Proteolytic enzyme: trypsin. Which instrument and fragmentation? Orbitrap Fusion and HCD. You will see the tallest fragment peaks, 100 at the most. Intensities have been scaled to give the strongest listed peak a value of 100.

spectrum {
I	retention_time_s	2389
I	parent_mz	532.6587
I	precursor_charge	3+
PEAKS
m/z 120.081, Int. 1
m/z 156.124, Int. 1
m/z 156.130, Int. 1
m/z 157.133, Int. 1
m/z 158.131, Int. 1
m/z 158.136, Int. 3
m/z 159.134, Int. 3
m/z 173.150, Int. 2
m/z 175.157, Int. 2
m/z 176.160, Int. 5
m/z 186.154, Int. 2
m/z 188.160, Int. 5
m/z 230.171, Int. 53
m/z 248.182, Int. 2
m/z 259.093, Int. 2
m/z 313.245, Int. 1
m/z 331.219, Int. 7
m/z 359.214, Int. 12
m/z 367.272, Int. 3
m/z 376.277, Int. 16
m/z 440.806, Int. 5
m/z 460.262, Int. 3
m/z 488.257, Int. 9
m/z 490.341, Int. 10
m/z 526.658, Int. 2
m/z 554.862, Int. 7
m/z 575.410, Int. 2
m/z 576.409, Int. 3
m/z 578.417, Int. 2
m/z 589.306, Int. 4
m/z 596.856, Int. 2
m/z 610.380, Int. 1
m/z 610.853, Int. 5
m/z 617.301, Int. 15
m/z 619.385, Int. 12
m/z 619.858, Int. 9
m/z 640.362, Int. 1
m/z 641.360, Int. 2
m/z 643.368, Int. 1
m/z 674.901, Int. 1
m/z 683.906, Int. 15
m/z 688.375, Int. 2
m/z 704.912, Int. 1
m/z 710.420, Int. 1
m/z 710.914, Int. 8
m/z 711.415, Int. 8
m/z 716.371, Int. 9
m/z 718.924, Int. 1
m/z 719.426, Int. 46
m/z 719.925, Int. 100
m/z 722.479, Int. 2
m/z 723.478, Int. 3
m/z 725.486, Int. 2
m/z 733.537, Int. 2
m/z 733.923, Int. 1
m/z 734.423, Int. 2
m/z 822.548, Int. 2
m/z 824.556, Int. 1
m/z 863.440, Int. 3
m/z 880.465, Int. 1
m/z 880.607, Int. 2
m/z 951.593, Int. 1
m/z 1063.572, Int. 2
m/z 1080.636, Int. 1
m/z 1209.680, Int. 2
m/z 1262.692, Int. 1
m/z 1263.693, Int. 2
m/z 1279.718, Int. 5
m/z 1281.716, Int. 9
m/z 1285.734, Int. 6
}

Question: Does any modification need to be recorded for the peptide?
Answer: Yes, report a TMT 6/10/11-plex tag on the N-terminus, a TMT 6/10/11-plex tag on K6 and a TMT 6/10/11-plex tag on K7.

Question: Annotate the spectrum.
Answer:
230.171  whole tag
376.277  y1
617.301  b3
619.385  y6++
359.214  b1
490.341  y4++
488.257  b2
716.371  b4
554.862  y5++
331.219  a1
610.853  b6++
440.806  y3++
589.306  a3
863.440  b5
460.262  a2
367.272  y2++
526.658  p-H2O+++
880.607  y3
688.375  a4
733.537  y2
120.081  immonium F
610.380  y6-H2O++

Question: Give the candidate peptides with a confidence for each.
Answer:
1. [TMT6plex]-EEEVFK[TMT6plex]K[TMT6plex] (0.99)